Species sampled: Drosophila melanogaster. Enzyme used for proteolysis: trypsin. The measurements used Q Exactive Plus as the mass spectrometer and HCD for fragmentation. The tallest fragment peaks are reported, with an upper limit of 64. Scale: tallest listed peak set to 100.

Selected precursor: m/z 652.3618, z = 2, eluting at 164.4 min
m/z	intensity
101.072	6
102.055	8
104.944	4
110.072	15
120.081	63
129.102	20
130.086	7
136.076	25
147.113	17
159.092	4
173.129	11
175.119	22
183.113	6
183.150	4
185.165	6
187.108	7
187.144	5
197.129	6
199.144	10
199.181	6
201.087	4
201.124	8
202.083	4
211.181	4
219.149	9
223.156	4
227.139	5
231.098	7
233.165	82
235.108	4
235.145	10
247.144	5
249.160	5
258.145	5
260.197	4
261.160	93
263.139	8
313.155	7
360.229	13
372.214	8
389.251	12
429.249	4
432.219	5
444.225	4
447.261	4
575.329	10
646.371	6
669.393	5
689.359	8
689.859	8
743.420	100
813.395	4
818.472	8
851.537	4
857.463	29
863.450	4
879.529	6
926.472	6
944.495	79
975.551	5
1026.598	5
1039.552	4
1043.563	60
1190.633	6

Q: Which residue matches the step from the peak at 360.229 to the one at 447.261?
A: A difference of 87.032 is observed; it matches serine (S), residue mass 87.032.

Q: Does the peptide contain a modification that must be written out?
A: No modifications to list.

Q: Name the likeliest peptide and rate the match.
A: LFVSNPAWTLR
Estimated confidence: 99%

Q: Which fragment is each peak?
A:
175.12: y1
389.25: y3
575.33: y4
646.37: y5
743.42: y6
372.21: y6++
857.46: y7
944.50: y8
1043.56: y9
1190.63: y10
261.16: b2
360.23: b3
447.26: b4
429.25: b4-H2O
233.17: a2
187.11: VS internal
202.08: SN internal
219.15: FV-CO internal
247.14: FV internal
120.08: imm. F
159.09: imm. W

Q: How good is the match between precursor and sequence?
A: Error in ppm: +0.5 (calculated m/z 652.3615).